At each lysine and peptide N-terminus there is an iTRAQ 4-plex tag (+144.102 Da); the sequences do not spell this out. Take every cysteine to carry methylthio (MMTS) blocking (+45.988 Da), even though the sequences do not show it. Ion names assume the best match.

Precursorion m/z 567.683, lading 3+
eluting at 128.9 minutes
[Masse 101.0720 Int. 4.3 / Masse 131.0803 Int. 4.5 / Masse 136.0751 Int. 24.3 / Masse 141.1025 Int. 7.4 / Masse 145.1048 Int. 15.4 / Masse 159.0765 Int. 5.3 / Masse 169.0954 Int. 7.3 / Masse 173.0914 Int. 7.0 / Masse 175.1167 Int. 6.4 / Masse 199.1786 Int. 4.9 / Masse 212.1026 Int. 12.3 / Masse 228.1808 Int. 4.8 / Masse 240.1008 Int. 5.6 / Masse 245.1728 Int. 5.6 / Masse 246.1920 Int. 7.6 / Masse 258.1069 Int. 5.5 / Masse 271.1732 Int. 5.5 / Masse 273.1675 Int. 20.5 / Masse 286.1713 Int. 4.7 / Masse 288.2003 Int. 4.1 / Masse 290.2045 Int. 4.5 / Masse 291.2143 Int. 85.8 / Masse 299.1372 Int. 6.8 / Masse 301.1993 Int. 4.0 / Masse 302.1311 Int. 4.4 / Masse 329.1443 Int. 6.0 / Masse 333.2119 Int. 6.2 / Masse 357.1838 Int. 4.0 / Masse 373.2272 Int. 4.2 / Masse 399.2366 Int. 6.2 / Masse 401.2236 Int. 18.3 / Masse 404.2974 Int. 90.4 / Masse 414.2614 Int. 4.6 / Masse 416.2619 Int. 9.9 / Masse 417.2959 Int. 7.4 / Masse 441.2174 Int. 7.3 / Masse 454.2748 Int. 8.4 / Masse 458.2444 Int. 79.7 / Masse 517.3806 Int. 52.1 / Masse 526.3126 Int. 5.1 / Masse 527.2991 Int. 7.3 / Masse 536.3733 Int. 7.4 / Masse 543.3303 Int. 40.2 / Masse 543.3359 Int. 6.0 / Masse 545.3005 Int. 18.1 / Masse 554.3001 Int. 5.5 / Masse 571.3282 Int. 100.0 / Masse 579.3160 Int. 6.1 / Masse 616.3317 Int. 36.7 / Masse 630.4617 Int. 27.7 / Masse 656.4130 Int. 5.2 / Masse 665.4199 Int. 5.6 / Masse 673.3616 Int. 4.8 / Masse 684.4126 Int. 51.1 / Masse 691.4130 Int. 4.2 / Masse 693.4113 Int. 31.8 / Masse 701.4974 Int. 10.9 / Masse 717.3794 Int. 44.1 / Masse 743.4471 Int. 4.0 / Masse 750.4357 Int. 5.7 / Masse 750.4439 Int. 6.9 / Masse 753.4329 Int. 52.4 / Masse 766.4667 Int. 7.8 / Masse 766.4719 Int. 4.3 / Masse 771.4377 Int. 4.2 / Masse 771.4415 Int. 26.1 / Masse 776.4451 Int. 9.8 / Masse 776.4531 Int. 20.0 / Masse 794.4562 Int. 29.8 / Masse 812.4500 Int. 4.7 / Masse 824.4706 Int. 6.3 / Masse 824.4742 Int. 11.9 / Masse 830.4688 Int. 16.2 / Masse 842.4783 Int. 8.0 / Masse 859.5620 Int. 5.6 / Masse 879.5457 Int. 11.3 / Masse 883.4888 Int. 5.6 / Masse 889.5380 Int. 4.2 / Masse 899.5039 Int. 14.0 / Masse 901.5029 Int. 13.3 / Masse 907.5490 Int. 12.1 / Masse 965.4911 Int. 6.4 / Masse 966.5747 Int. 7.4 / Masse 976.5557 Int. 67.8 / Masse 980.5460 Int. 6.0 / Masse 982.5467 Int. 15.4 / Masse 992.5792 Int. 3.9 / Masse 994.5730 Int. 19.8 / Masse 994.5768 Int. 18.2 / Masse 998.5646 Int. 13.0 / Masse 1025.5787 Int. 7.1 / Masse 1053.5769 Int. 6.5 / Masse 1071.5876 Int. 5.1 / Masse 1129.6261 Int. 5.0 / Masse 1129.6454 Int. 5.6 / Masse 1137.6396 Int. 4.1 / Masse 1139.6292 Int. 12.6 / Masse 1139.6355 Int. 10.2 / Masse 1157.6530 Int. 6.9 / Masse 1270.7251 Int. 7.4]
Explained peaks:
131.0803 SA-CO internal
159.0765 SA internal
173.0914 TA internal
245.1728 a1
273.1675 b1
291.2143 y1
373.2272 a2
401.2236 b2
404.2974 y2
441.2174 b3-NH3
458.2444 b3
517.3806 y3
543.3359 a4
554.3001 b4-NH3
571.3282 b4
630.4617 y4
656.4130 a5
684.4126 b5
701.4974 y5
743.4471 a6
753.4329 b6-H2O
771.4415 b6
824.4742 b7-H2O
842.4783 b7
859.5620 y7
899.5039 b8
982.5467 b9-H2O
1053.5769 b10-H2O
1071.5876 b10
Sequence: QQGILSAGTALLLK - 99%
Mods: only the fixed ones
Elemental formula: C71[13C]6H137N19[15N]2O21
Calculated monoisotopic mass: 1700.0440 Da
Explained intensity: 49%
Cleavages seen: 13 of 13
Protein: CbbBc protein (DN052_07920, A0A2W1K411)
Location: 28-41
Species: Acidithiobacillus ferrooxidans
Measured neutral mass: 1700.027 Da
Stretches of unproven order: none

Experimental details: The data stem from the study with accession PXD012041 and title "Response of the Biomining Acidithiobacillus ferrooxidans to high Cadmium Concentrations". The sample was prepared from Acidithiobacillus ferrooxidans ATCC 53993. Cells washed, sonicated; proteins precipitated, reduced (TCEP), alkylated (MMTS), trypsin-digested, iTRAQ 4-plex labelled (114 control, 115 adapted 100 mM CdSO4, 116 75 mM CdSO4 shock), pooled; nanoLC C18 250 min gradient, TripleTOF 5600 IDA. Recorded for this sample: strain: ATCC 53993; material: cells; itraq mix: control (114), adapted to 100 mM CdSO4 (115), 60 min shock in 75 mM CdSO4 (116). Protein cleavage by trypsin. Spectra from TripleTOF 5600.